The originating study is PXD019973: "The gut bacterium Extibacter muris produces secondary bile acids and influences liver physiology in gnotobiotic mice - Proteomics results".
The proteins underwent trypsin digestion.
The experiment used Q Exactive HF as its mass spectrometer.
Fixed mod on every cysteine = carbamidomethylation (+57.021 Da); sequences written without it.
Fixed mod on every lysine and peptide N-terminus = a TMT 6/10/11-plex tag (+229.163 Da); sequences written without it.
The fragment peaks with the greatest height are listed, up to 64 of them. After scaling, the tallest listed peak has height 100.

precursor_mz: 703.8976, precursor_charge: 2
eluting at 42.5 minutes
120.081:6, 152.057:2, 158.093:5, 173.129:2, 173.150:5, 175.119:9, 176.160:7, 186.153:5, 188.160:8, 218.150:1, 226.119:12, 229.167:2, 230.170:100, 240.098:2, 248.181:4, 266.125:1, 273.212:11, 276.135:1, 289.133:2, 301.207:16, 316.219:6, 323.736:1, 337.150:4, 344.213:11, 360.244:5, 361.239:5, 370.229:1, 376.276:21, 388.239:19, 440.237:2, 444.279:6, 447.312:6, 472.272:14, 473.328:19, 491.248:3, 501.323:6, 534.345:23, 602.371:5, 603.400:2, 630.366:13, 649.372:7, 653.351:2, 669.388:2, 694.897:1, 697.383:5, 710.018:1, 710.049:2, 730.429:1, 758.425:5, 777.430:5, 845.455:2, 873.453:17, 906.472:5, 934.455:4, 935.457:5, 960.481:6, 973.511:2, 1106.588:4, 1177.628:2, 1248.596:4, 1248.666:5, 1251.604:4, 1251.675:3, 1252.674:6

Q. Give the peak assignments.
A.
| m/z | ion |
|---|---|
| 230.170 | intact tag |
| 534.345 | y3 |
| 376.276 | y1 |
| 388.239 | b2 |
| 473.328 | a3 |
| 873.453 | b6 |
| 301.207 | b1 |
| 630.366 | b4 |
| 273.212 | a1 |
| 649.372 | y4 |
| 447.312 | y2 |
| 960.481 | b7 |
| 501.323 | b3 |
| 777.430 | y5 |
| 906.472 | y6 |
| 602.371 | a4 |
| 360.244 | a2 |
| 758.425 | b5 |
| 1106.588 | y8 |
| 845.455 | a6 |
| 730.429 | a5 |
| 370.229 | b2-H2O |
| 694.897 | parent-H2O++ |

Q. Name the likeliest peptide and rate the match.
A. {"ASLEQDSAK": "99%"}

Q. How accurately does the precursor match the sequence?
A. The theoretical value, m/z 703.8982, yields a relative error of -0.9 ppm.

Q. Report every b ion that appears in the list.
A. b1, b2, b3, b4, b5, b6 and b7.

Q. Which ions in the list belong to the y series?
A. y1, y2, y3, y4, y5, y6 and y8.